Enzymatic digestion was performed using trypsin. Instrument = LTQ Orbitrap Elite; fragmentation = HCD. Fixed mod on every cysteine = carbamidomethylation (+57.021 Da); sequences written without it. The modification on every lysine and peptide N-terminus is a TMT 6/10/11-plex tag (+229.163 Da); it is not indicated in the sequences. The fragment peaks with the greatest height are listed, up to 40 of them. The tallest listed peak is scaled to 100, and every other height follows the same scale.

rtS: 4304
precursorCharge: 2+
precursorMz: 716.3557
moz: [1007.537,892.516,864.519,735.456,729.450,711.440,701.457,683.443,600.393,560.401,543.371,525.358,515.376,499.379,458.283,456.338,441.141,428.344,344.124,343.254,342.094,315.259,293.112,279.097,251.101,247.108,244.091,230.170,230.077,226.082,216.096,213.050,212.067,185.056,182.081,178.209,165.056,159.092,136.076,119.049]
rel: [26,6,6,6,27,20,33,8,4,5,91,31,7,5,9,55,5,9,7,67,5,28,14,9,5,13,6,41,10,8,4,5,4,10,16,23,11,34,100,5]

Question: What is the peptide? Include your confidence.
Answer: LISWYDNEY
How sure: 0.99
Other contenders: none

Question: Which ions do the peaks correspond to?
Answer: 136.076 (imm. Y) | 543.371 (b3) | 343.254 (b1) | 456.338 (b2) | 230.170 (cleaved tag) | 159.092 (imm. W) | 701.457 (a4) | 525.358 (b3-H2O) | 315.259 (a1) | 729.450 (b4) | 1007.537 (b6) | 711.440 (b4-H2O) | 182.081 (y1) | 293.112 (y2-H2O) | 230.077 (int DN) | 279.097 (int YD) | 428.344 (a2) | 226.082 (int NE-H2O) | 515.376 (a3) | 864.519 (a5) | 892.516 (b5) | 244.091 (int NE) | 251.101 (int YD-CO) | 216.096 (int NE-CO)

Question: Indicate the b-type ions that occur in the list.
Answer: b1, b2, b3, b4, b5 and b6.

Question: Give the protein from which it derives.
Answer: Glyceraldehyde-3-phosphate dehydrogenase (Gapdh, P16858), residues 308 to 316; number of other genes with the same peptide: 3.

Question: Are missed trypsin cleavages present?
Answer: Count: 0.

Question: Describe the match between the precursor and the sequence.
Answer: A theoretical m/z of 716.3533 puts the error at +3.3 ppm.